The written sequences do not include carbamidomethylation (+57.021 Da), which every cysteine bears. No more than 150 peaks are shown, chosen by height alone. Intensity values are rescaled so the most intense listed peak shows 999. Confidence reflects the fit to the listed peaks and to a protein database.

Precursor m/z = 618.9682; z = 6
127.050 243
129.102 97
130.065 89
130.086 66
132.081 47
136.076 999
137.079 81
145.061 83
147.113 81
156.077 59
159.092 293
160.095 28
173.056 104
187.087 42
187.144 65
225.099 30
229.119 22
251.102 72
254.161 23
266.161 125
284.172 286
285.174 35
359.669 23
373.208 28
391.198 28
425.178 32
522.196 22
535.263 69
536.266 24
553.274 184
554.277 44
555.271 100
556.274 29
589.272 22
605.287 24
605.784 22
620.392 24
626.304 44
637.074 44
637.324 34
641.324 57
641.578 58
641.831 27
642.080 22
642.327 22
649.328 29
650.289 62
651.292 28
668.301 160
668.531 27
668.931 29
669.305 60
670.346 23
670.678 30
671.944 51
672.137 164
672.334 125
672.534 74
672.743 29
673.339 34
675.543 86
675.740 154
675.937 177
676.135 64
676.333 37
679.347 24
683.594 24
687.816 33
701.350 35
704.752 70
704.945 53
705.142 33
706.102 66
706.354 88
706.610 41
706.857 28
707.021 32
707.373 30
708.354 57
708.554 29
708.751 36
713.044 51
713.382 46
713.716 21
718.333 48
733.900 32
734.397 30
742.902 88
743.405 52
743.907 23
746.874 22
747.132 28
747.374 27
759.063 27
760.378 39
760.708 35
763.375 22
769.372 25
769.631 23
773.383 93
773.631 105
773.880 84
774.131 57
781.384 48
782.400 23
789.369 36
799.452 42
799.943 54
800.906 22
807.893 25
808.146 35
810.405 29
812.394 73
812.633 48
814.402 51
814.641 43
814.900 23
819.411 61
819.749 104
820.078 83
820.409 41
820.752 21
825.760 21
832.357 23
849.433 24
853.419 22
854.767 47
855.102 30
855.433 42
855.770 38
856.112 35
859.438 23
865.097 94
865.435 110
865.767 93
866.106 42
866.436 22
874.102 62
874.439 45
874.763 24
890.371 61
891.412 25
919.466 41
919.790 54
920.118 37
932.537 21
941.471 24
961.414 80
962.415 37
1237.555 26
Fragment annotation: 136.076 = Imm-Y | 159.092 = Imm-W | 284.172 = y2 | 553.274 = y5 | 668.301 = y6 | 266.161 = y2-H2O | 173.056 = b2 | 555.271 = PRWD internal | 129.102 = y1-H2O | 742.902 = y13 2+ | 145.061 = a2 | 147.113 = y1 | 137.079 = Imm-Y iso1 | 961.414 = b8 | 535.263 = y5-H2O | 130.086 = y1-NH3 | 650.289 = y6-H2O | 669.305 = y6 iso1 | 743.405 = y13 2+ iso1 | 713.044 = y19 3+ | 781.384 = y7 | 854.767 = y23 3+ | 713.382 = y19 3+ iso1 | 554.277 = y5 iso1 | 626.304 = PRWDA internal | 855.433 = y23 3+ iso2 | 799.452 = y14 2+ | 855.770 = y23 3+ iso3 | 962.415 = b8 iso1 | 285.174 = y2 iso1 | 733.900 = y13-H2O 2+ | 855.102 = y23 3+ iso1 | 734.397 = y13-H2O 2+ iso1 | 556.274 = PRWD internal iso1 | 160.095 = Imm-W iso1 | 651.292 = y6-H2O iso1 | 391.198 = y7 2+ | 536.266 = y5-H2O iso1 | 743.907 = y13 2+ iso2 | 763.375 = y7-H2O | 589.272 = b5 | 825.760 = y22 3+ | 713.716 = y19 3+ iso2
Assignment: GDYPRWDAWSNSHHSDSLLSLRPLHIDGPDHK (strong, 90%)
Modified residues: none
Chemical formula: C164H238N50O50
Calculated monoisotopic mass: 3707.7618 Da
Bond coverage: 13 of 31
Protein match: Beta-crystallin B3 (CRYBB3, P19141)
Organism: Bos taurus
Residues whose order the peaks leave open: G1-D2, Y3-R5, W6-A8, N11-H13, H14-L18, S20-H25, G28-D30

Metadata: Sample organism: Bos taurus. Recorded for this sample: material: lens cortex (laser capture microdissected). Enzyme used for proteolysis: trypsin. The measurements used Q Exactive Plus as the mass spectrometer and HCD for fragmentation.